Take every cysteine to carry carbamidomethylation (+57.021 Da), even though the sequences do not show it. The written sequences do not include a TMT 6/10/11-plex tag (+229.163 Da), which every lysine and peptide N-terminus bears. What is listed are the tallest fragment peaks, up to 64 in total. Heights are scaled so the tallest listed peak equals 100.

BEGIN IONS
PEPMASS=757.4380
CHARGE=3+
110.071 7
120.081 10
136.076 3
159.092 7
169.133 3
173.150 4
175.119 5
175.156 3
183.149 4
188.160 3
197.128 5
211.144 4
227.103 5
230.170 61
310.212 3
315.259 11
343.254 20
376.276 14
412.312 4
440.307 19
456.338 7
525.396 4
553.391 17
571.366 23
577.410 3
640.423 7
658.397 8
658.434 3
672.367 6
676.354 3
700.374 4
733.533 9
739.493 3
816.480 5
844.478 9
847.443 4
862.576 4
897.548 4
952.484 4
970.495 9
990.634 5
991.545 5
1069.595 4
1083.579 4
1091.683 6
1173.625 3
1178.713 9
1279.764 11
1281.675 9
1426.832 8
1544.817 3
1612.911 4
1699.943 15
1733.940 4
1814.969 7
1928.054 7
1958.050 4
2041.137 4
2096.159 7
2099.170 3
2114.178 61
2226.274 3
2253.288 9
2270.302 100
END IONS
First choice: LLDSWFTSTQEKK, probability 99%
Calculated monoisotopic mass: 2269.2927 Da | Precursor mass error: -0.2 ppm | Bond coverage: 12 of 12 | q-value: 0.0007 | Protein match: Protein jagunal homolog 1 (JAGN1, Q8N5M9) | Position in protein: 169-181 | Organism: Homo sapiens | Measured neutral mass: 2269.292 Da
Marked peaks:
120.081	F immonium
159.092	W immonium
230.170	intact tag
315.259	a1
343.254	b1
376.276	y1
456.338	b2
571.366	b3
658.397	b4
733.533	y2
816.480	a5
844.478	b5
862.576	y3
990.634	y4
991.545	b6
1091.683	y5
1178.713	y6
1279.764	y7
1426.832	y8
1612.911	y9
1699.943	y10
1814.969	y11
1928.054	y12
2270.302	precursor

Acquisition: Sample from Homo sapiens. The sample: material: esophageal biopsy; multiplexed: Barrett's esophagus, paired adjacent normal and non-Barrett's control biopsies. Protein digestion was performed with trypsin. The peptides were measured on Q Exactive HF-X. Peaks come from MaxQuant's processed lists, in which most multiply charged fragments are given as 1+.